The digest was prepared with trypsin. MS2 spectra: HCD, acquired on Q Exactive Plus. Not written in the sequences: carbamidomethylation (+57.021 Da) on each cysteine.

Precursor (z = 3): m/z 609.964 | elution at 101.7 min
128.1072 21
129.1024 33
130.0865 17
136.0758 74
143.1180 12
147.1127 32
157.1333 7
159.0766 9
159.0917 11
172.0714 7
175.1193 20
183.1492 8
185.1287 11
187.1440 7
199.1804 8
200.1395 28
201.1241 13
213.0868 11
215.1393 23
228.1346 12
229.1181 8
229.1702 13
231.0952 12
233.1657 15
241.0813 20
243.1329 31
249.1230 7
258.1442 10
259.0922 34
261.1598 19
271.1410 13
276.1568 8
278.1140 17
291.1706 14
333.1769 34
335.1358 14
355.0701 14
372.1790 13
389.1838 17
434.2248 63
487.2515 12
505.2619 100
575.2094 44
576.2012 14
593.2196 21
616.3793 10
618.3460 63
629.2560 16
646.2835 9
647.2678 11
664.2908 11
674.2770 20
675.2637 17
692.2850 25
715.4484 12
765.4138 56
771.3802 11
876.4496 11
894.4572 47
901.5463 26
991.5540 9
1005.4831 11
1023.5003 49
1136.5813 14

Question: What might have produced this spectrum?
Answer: EEYNGVIEEFLATGEK (prob. 99%)

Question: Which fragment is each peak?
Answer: {"y1-H2O": 129.1024, "y1-NH3": 130.0865, "Imm-Y": 136.0758, "y1": 147.1127, "internal LA-CO": 157.1333, "internal TG": 159.0766, "internal NG": 172.0714, "internal LA": 185.1287, "internal IE-CO": 215.1393, "a2": 231.0952, "internal FL-CO": 233.1657, "b2-H2O": 241.0813, "internal IE": 243.1329, "y2-H2O": 258.1442, "b2": 259.0922, "internal FL": 261.1598, "internal NGV": 271.1410, "y2": 276.1568, "internal YN": 278.1140, "y3": 333.1769, "internal YNG": 335.1358, "internal IEE": 372.1790, "y4": 434.2248, "y5-H2O": 487.2515, "y5": 505.2619, "b5-H2O": 575.2094, "b5": 593.2196, "y6": 618.3460, "a6": 664.2908, "b6-H2O": 674.2770, "b6-NH3": 675.2637, "b6": 692.2850, "y7": 765.4138, "y8-H2O": 876.4496, "y8": 894.4572, "y9-H2O": 1005.4831, "y9": 1023.5003, "y10": 1136.5813}

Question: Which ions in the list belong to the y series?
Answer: y1, y2, y3, y4, y5, y6, y7, y8, y9 and y10.

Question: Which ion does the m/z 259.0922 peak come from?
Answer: Assignment for m/z 259.0922: b2, i.e. the first 2 residues (EE), charge 1+.

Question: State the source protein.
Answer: Aminopeptidase B (RNPEP, Q9H4A4), residues 261 to 276.

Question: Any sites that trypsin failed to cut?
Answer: No missed cleavages.